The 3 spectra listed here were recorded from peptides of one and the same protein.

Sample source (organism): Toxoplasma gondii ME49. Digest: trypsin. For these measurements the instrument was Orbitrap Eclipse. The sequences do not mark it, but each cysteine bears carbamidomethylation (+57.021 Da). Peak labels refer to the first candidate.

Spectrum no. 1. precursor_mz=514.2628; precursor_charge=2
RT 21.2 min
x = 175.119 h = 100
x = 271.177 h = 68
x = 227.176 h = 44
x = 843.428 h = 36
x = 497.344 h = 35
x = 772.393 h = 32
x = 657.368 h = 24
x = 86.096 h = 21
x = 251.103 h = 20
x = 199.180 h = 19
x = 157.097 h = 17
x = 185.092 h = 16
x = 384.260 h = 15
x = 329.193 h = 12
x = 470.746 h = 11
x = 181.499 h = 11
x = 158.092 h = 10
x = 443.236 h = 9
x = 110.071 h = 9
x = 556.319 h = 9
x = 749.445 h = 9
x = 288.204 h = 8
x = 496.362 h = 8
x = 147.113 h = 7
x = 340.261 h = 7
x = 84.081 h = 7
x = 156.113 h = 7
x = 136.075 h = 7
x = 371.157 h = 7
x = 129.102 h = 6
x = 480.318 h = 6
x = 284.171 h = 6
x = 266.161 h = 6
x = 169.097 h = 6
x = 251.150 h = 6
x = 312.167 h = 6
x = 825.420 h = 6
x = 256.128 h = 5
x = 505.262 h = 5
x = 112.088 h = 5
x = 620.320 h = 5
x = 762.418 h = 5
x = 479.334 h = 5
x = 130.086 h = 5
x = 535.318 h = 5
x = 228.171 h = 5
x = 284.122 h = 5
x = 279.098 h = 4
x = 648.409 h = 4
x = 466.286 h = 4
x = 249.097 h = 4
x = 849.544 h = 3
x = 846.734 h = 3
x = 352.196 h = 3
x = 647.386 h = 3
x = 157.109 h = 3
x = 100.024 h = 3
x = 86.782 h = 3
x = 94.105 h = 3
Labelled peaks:
175.119  y1+ +R
329.193  y3+ +PG
443.236  y4+ +N
556.319  y5+ +L
657.368  y6+ +T
772.393  y7+ +D
843.428  y8+ +A
470.746  y9++ +P
185.092  b2+ +SP
256.128  b3+ +A
371.157  b4+ +D
157.109  y1-H2O+
158.092  y1-NH3+
312.167  y3-NH3+
825.420  y8-H2O+
157.097  a2+
505.262  prec-H2O++
169.097  internal PA
284.122  internal PAD
86.096  imm. L/I
112.088  imm. R-NH3
Likeliest peptide: SPADTLNPGR
Est. probability: 99%

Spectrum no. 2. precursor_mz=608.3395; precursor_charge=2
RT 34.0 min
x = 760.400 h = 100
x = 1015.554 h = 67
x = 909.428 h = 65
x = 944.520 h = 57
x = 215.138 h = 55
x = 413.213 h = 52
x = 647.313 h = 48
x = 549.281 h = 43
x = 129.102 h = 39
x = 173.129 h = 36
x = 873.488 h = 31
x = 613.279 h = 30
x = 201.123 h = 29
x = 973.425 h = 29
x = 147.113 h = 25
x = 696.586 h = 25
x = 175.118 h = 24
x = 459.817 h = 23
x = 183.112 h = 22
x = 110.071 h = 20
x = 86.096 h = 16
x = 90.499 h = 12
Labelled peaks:
147.113  y1+ +K
413.213  y3+ +HE
647.313  y5+ +YA
760.400  y6+ +L
873.488  y7+ +I
944.520  y8+ +A
1015.554  y9+ +A
201.123  b2+ +VT
129.102  y1-H2O+
183.112  b2-H2O+
173.129  a2+
86.096  imm. L/I
110.071  imm. H
Likeliest peptide: VTAAILYAHEK
Est. probability: 99%

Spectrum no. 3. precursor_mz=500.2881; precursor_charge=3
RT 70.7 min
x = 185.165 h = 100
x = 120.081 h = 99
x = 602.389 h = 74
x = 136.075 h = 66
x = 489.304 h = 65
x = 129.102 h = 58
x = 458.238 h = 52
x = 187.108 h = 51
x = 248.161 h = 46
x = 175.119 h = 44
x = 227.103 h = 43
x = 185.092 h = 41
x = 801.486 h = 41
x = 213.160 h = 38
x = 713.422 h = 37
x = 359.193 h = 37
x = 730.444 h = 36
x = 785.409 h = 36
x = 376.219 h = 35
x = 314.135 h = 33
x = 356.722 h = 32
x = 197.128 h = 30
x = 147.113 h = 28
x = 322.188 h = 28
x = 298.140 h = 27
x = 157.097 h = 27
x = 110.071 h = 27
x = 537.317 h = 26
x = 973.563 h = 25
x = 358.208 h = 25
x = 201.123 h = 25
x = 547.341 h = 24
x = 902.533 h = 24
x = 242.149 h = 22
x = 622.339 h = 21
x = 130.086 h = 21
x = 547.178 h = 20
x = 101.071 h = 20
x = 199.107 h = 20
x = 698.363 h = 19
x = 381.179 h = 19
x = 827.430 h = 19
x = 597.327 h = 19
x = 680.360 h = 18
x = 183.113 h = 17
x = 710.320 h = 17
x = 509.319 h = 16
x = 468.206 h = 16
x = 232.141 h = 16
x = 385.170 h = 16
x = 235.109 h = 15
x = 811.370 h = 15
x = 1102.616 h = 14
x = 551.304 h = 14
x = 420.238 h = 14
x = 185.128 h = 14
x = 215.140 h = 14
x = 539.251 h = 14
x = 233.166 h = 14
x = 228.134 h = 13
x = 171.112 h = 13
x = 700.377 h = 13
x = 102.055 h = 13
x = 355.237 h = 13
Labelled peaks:
147.113  y1+ +K
248.161  y2+ +T
376.219  y3+ +Q
489.304  y4+ +L
602.389  y5+ +L
730.444  y6+ +Q
801.486  y7+ +A
902.533  y8+ +T
973.563  y9+ +A
1102.616  y10+ +E
213.160  b2+ +LV
597.327  b6+
698.363  b7+ +T
129.102  y1-H2O+
130.086  y1-NH3+
358.208  y3-H2O+
359.193  y3-NH3+
713.422  y6-NH3+
356.722  y6-H2O++
680.360  b7-H2O+
185.165  a2+
298.140  internal PEA
314.135  internal SPE
355.237  internal QLL
385.170  internal SPEA
101.071  imm. Q
102.055  imm. E
Likeliest peptide: LVSPEATAQLLQTK
Est. probability: 99%

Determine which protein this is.
C2 domain-containing protein (TGME49_203240, S8GE76).

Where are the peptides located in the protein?
SPADTLNPGR (59-68), LVSPEATAQLLQTK (280-293), VTAAILYAHEK (644-654).

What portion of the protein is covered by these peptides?
Coverage = 35/739 residues = 5%.